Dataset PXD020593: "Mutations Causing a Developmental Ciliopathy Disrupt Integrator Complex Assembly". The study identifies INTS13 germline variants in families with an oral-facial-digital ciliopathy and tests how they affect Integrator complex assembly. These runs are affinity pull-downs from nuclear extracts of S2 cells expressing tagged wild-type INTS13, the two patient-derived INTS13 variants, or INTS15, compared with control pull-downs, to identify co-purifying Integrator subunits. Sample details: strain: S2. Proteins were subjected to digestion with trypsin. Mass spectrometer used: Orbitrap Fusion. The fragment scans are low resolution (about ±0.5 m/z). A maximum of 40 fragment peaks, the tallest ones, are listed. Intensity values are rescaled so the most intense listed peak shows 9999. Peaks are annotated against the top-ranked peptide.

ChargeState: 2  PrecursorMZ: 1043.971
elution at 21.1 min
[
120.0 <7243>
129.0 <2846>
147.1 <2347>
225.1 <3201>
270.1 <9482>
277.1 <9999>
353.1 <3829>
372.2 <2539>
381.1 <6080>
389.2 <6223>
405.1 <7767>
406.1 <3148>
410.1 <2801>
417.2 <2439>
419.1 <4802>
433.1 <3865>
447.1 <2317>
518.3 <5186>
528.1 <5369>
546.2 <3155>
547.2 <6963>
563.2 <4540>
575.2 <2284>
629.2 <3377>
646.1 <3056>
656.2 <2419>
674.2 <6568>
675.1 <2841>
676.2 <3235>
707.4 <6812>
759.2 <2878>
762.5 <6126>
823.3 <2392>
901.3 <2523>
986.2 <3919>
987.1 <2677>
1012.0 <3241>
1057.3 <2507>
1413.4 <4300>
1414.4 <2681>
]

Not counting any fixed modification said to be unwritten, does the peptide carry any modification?
Yes, it is modified: oxidation on M13.

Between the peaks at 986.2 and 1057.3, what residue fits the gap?
Between the peaks lies a gap of 71.1, matching alanine (A), for which the residue mass is 71.0.

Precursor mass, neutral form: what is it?
Take the m/z, subtract 1.00728, multiply what remains by 2, and you get 2085.927 Da.

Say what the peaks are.
  147.1 y1 +K
  419.1 y4 +GNT
  547.2 y5 +Q
  676.2 y6 +E
  823.3 y7 +M(+15.99)
  986.2 y8 +Y
  1057.3 y9 +A
  1413.4 y13
  707.4 y13²⁺
  270.1 b3 +LGV
  417.2 b4 +F
  546.2 b5 +E
  674.2 b6 +Q
  129.0 y1-H2O
  528.1 b5-H2O
  656.2 b6-H2O
  120.0 imm F
  675.1 b6+i
  987.1 y8+i
  1414.4 y13+i

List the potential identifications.
* LGVFEQPDGSAYM(+15.99)EQGNTK - 0.99